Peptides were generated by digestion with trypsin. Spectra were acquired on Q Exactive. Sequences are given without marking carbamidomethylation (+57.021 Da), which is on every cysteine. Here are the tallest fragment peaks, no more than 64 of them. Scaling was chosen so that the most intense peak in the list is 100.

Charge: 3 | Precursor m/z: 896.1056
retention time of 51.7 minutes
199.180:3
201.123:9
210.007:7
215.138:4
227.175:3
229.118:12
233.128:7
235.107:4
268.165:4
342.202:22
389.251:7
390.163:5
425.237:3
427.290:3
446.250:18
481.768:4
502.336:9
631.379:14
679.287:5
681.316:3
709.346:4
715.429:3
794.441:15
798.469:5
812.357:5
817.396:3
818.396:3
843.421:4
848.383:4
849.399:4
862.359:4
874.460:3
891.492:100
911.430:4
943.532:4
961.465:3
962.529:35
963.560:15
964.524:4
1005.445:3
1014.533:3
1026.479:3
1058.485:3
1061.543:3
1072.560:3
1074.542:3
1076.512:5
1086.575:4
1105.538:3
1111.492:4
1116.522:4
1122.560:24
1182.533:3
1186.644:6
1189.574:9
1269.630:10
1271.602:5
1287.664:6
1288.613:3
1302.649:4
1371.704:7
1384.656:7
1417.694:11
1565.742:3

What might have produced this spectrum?
LDLLTCTKEDLDFCAPYEITLR
How sure: very strong, 99%
Not ruled out: none close

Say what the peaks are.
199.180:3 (int(LL-CO))
201.123:9 (a2)
210.007:7 (?)
215.138:4 (int(LT))
227.175:3 (int(LL))
229.118:12 (b2)
233.128:7 (?)
235.107:4 (?)
268.165:4 (?)
342.202:22 (b3)
389.251:7 (y3)
390.163:5 (int(PYE))
425.237:3 (?)
427.290:3 (?)
446.250:18 (y7(2+))
481.768:4 (y8(2+))
502.336:9 (y4)
631.379:14 (y5)
679.287:5 (?)
681.316:3 (?)
709.346:4 (b12(2+))
715.429:3 (?)
794.441:15 (y6)
798.469:5 (?)
812.357:5 (?)
817.396:3 (?)
818.396:3 (?)
843.421:4 (?)
848.383:4 (?)
849.399:4 (?)
862.359:4 (?)
874.460:3 (y7-NH3)
891.492:100 (y7)
911.430:4 (?)
943.532:4 (?)
961.465:3 (?)
962.529:35 (y8)
963.560:15 (?)
964.524:4 (?)
1005.445:3 (?)
1014.533:3 (?)
1026.479:3 (?)
1058.485:3 (?)
1061.543:3 (?)
1072.560:3 (?)
1074.542:3 (b9)
1076.512:5 (?)
1086.575:4 (?)
1105.538:3 (y9-NH3)
1111.492:4 (?)
1116.522:4 (y18(2+))
1122.560:24 (y9)
1182.533:3 (?)
1186.644:6 (?)
1189.574:9 (b10)
1269.630:10 (y10)
1271.602:5 (?)
1287.664:6 (?)
1288.613:3 (?)
1302.649:4 (b11)
1371.704:7 (?)
1384.656:7 (y11)
1417.694:11 (b12)
1565.742:3 (?)

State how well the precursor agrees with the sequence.
Calculated m/z: 896.1083; error: -3.0 ppm.

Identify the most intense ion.
m/z 891.492 is identified as y7, representing the last 7 residues (PYEITLR), charge 1+.

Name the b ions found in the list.
b2, b3, b9, b10, b11 and b12.

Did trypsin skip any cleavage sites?
Missed cleavages: 1; C-terminal to K8.